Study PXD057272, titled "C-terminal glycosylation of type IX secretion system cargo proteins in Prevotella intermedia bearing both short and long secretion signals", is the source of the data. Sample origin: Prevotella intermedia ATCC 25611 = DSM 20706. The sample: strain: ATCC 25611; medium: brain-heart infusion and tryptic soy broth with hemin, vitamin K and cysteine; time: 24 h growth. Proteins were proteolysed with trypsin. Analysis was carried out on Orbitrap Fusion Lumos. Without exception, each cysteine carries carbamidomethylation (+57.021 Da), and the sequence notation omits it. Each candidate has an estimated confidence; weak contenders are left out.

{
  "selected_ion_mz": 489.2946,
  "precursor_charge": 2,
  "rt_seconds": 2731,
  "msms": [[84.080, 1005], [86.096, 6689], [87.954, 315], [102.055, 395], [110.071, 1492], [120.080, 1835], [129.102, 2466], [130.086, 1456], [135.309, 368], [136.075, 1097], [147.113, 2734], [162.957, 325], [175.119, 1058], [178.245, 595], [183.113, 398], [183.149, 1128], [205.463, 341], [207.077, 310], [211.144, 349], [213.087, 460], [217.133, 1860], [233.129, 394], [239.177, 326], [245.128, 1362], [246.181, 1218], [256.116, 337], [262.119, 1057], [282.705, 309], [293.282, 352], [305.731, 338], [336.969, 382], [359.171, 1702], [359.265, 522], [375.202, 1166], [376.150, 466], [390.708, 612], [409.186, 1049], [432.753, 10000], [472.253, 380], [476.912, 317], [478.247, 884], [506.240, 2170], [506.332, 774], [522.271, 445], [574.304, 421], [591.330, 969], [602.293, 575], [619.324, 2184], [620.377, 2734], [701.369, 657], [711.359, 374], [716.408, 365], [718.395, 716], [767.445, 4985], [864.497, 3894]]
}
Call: IPFNFLVK (99%)
Modified residues: none; Elemental formula: C50H76N10O10; Error: +0.1 ppm; Explained intensity: 81%; Bond coverage: 7 of 7; Taxon: Prevotella intermedia; Residues the ladder does not order: none
Fragment ions:
- 84.080: imm(K-NH3)
- 86.096: imm(L/I)
- 120.080: imm(F)
- 129.102: y1-H2O
- 130.086: y1-NH3
- 147.113: y1
- 183.149: a2
- 211.144: b2
- 217.133: internal-PF-CO
- 245.128: internal-PF
- 246.181: y2
- 262.119: internal-FN
- 359.171: internal-PFN
- 359.265: y3
- 375.202: internal-NFL
- 409.186: internal-FNF
- 432.753: y7^2
- 472.253: b4
- 506.240: internal-PFNF
- 506.332: y4
- 522.271: internal-FNFL
- 591.330: a5
- 602.293: b5-NH3
- 619.324: b5
- 620.377: y5
- 718.395: internal-PFNFLV
- 767.445: y6
- 864.497: y7